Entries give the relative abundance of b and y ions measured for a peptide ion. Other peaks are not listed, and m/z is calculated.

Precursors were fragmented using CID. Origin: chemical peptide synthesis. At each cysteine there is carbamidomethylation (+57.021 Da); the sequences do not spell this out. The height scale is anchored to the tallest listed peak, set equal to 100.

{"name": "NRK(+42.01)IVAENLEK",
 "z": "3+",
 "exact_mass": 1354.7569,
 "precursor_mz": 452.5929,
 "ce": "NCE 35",
 "masses": [147.11, 221.13, 271.15, 276.16, 277.67, 316.67, 327.21, 352.18, 362.73, 389.24, 401.72, 427.25, 441.26, 484.27, 503.28, 540.81, 554.34, 605.33, 621.36, 632.33, 653.41, 703.36, 724.45, 802.43],
 "heights": [4, 5, 2, 3, 39, 1, 93, 20, 30, 2, 33, 6, 21, 2, 12, 9, 49, 14, 2, 31, 10, 100, 1, 45],
 "ion": ["y1", "b3²⁺", "b2", "y2", "b4²⁺", "y5²⁺", "b5²⁺", "y6²⁺", "b6²⁺", "y3", "y7²⁺", "b7²⁺", "b3", "b8²⁺", "y4", "b9²⁺", "b4", "b10²⁺", "y10²⁺", "y5", "b5", "y6", "b6", "y7"]}

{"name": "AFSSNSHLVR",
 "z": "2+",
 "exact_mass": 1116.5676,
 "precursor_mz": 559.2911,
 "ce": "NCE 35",
 "masses": [175.12, 219.11, 274.19, 306.14, 363.21, 387.27, 406.72, 450.24, 472.24, 507.22, 524.33, 594.25, 611.36, 725.41, 731.31, 812.44, 844.39, 899.47, 943.46],
 "heights": [6, 11, 12, 6, 2, 15, 15, 100, 2, 2, 45, 2, 22, 17, 7, 21, 12, 53, 15],
 "ion": ["y1", "b2", "y2", "b3", "y6²⁺", "y3", "y7²⁺", "y8²⁺", "b9²⁺", "b5", "y4", "b6", "y5", "y6", "b7", "y7", "b8", "y8", "b9"]}

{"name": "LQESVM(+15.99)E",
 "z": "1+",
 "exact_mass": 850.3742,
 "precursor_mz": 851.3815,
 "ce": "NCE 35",
 "masses": [295.10, 371.19, 394.16, 458.22, 481.20, 557.29, 610.24, 704.33, 738.30],
 "heights": [49, 13, 23, 21, 20, 100, 62, 88, 12],
 "ion": ["y2", "b3", "y3", "b4", "y4", "b5", "y5", "b6", "y6"]}

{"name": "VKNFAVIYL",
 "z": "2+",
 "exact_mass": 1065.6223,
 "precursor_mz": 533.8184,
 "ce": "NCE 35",
 "masses": [245.14, 295.17, 342.21, 386.74, 408.25, 468.27, 489.28, 507.32, 560.32, 578.35, 659.39, 725.42, 772.47, 839.47, 935.53],
 "heights": [1, 64, 3, 8, 28, 73, 9, 6, 8, 3, 41, 2, 100, 1, 34],
 "ion": ["b4²⁺", "y2", "b3", "b7²⁺", "y3", "b8²⁺", "b4", "y4", "b5", "y5", "b6", "y6", "b7", "y7", "b8"]}

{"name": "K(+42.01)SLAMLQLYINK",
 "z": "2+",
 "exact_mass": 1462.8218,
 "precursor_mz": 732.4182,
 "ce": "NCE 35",
 "masses": [258.14, 261.16, 343.70, 371.23, 374.24, 389.73, 442.27, 464.27, 511.79, 537.30, 545.80, 547.31, 573.31, 602.34, 603.85, 647.37, 650.39, 659.37, 686.39, 778.45, 814.45, 891.53, 927.53, 1022.57, 1090.60, 1093.61, 1203.68, 1206.69, 1293.72, 1317.72],
 "heights": [10, 14, 7, 18, 24, 2, 16, 2, 1, 49, 4, 1, 20, 4, 2, 4, 41, 5, 17, 36, 19, 72, 25, 87, 26, 100, 26, 31, 6, 16],
 "ion": ["b2", "y2", "b6²⁺", "b3", "y3", "y6²⁺", "b4", "b8²⁺", "y8²⁺", "y4", "b9²⁺", "y9²⁺", "b5", "b10²⁺", "y10²⁺", "y11²⁺", "y5", "b11²⁺", "b6", "y6", "b7", "y7", "b8", "y8", "b9", "y9", "b10", "y10", "y11", "b11"]}